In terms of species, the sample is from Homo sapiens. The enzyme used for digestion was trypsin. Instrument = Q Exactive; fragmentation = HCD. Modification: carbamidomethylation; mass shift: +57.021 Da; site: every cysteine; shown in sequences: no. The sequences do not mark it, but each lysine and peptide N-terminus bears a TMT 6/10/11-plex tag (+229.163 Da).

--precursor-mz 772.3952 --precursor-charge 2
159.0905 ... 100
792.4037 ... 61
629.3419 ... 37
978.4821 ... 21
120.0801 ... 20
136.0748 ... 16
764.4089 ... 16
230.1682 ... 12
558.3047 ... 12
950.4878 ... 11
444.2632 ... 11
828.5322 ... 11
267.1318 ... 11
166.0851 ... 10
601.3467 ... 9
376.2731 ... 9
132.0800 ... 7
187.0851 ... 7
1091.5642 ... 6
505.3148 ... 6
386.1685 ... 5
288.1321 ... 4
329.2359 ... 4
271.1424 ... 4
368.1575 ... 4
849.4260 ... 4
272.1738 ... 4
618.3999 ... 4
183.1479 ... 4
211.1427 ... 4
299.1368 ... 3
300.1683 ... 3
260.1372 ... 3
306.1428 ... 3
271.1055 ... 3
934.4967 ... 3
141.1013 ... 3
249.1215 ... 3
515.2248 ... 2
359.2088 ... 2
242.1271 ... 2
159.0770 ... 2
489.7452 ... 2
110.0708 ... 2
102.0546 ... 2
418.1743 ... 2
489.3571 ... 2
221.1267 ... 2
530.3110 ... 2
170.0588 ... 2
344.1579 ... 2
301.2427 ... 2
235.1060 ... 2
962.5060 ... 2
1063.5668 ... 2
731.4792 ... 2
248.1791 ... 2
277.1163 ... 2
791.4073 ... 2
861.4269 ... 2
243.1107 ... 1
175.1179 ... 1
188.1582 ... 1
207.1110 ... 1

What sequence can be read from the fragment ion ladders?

The precursor sits at m/z 772.3952 with charge 2+, so the neutral mass is 1542.776 Da.

b ions: N-terminus first, starting mass one proton (1.007):
b1 329.2359: +328.2286 = V with the terminal +229.16
b2 444.2632: +115.0273 = D
b3 558.3047: +114.0415 = N
b4 629.3419: +71.0372 = A
b5 792.4037: +163.0618 = Y
b6 978.4821: +186.0784 = W
b7 1091.5642: +113.0821 = L/I
What remains between the final b ion and the whole peptide (MH+, less water)? 434.21 = an open gap

Partial sequence: VDNAYWL(434.21 Da). Each L may be isoleucine.

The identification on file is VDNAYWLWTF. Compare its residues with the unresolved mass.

The gap of 434.21 is WTF, calculated 434.195.
Calculated mass 1542.771 Da; observed 1542.776 Da.

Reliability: very high
Ion assignments: imm(F) = 120.0801, imm(Y) = 136.0748, imm(W) = 159.0905, y1 = 166.0851, int. AY-28 = 207.1110, intact tag = 230.1682, int. AY = 235.1060, y2-18 = 249.1215, int. WT-28 = 260.1372, y2 = 267.1318, int. WL-28 = 272.1738, int. WT = 288.1321, int. WL = 300.1683, a1 = 301.2427, b1 = 329.2359, b2 = 444.2632, a3 = 530.3110, b3 = 558.3047, a4 = 601.3467, b4 = 629.3419, a5 = 764.4089, b5 = 792.4037, a6 = 950.4878, b6 = 978.4821, a7 = 1063.5668, b7 = 1091.5642